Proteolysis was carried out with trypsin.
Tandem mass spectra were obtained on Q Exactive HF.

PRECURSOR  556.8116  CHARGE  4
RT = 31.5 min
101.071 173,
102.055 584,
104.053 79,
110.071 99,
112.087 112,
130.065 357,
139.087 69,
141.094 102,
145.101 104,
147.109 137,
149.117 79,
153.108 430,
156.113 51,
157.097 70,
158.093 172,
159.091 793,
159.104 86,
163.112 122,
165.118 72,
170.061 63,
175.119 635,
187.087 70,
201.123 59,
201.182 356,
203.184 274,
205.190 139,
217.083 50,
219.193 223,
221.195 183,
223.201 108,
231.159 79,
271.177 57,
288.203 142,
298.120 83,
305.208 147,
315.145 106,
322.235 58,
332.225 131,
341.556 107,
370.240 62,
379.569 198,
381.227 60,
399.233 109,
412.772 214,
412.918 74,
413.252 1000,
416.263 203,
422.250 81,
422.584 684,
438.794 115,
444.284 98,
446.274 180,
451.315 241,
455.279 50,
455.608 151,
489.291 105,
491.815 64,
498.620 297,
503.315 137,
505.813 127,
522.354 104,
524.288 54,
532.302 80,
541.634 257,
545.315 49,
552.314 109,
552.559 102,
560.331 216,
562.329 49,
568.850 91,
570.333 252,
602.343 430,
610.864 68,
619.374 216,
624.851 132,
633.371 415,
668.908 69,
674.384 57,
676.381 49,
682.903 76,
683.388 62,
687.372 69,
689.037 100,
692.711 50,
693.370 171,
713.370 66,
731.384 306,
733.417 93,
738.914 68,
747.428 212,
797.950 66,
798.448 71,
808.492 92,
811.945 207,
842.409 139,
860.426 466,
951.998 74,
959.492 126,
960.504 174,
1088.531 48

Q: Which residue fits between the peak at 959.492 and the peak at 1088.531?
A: The residue matching the gap of 129.039 is glutamate (E), residue mass 129.043.

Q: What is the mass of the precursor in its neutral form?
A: Subtract 1.00728 from the m/z and multiply the result by 4: 2223.217 Da.

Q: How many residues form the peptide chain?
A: It has 12 residues.

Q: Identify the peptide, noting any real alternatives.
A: (itraq8)-RK(itraq8)ENEVEEWQLR
Certainty: secure

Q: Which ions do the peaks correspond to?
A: 101.071 Q immonium, 102.055 E immonium, 112.087 R-NH3 immonium, 158.093 y1-NH3, 159.091 W immonium, 175.119 y1, 231.159 b1++, 271.177 y2-NH3, 288.203 y2, 315.145 WQ internal, 341.556 b3+++, 379.569 b4+++, 399.233 y3-NH3, 416.263 y3, 422.584 b5+++, 438.794 b2-NH3++, 455.608 b6+++, 498.620 b7+++, 503.315 b3-NH3++, 541.634 b8+++, 552.314 precursor-H2O++++, 552.559 precursor-NH3++++, 560.331 b4-NH3++, 568.850 b4++, 602.343 y4, 624.851 b5-NH3++, 633.371 b5++, 674.384 b6-NH3++, 682.903 b6++, 713.370 y5-H2O, 731.384 y5, 738.914 b7-NH3++, 747.428 b7++, 811.945 b8++, 842.409 y6-H2O, 860.426 y6, 959.492 y7, 960.504 b10-NH3++, 1088.531 y8

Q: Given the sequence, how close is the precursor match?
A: Taking 556.8128 as the calculated m/z, the error equals -2.2 ppm.

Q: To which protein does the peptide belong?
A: FERM domain-containing protein (A0A8C2NYH4), residues 444 to 455 (shared; other genes: 3).